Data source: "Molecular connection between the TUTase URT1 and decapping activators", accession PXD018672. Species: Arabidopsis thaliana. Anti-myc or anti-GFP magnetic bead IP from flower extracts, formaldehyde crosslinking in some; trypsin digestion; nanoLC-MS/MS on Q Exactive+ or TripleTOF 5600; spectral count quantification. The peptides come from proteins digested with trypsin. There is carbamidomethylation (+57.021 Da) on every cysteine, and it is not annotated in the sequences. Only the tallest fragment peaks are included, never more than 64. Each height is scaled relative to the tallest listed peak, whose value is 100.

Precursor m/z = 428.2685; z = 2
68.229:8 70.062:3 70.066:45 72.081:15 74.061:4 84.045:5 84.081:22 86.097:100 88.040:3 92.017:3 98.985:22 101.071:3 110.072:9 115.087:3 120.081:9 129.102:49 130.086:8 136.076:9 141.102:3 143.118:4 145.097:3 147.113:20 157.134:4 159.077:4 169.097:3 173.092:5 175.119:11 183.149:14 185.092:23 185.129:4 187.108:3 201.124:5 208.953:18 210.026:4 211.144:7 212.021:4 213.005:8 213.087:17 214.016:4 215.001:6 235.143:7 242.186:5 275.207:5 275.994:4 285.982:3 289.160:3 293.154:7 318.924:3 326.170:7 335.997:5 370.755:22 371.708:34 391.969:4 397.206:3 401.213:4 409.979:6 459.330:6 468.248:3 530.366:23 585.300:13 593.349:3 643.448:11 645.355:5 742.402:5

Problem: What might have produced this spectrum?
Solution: DPIAALKK (99%)

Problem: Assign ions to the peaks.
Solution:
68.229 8 ?
70.062 3 ?
70.066 45 immonium P
72.081 15 ?
74.061 4 ?
84.045 5 ?
84.081 22 immonium K-NH3
86.097 100 immonium L/I
88.040 3 a1
92.017 3 ?
98.985 22 ?
101.071 3 ?
110.072 9 ?
115.087 3 ?
120.081 9 ?
129.102 49 y1-H2O
130.086 8 y1-NH3
136.076 9 ?
141.102 3 ?
143.118 4 ?
145.097 3 ?
147.113 20 y1
157.134 4 internal-IA-CO
159.077 4 ?
169.097 3 ?
173.092 5 ?
175.119 11 ?
183.149 14 internal-PI-CO
185.092 23 a2
185.129 4 internal-IA
187.108 3 ?
201.124 5 ?
208.953 18 ?
210.026 4 ?
211.144 7 internal-PI
212.021 4 ?
213.005 8 ?
213.087 17 b2
214.016 4 ?
215.001 6 ?
235.143 7 ?
242.186 5 internal-LK
275.207 5 y2
275.994 4 ?
285.982 3 ?
289.160 3 ?
293.154 7 ?
318.924 3 ?
326.170 7 b3
335.997 5 ?
370.755 22 y7++
371.708 34 ?
391.969 4 ?
397.206 3 b4
401.213 4 ?
409.979 6 ?
459.330 6 y4
468.248 3 b5
530.366 23 y5
585.300 13 ?
593.349 3 ?
643.448 11 y6
645.355 5 ?
742.402 5 ?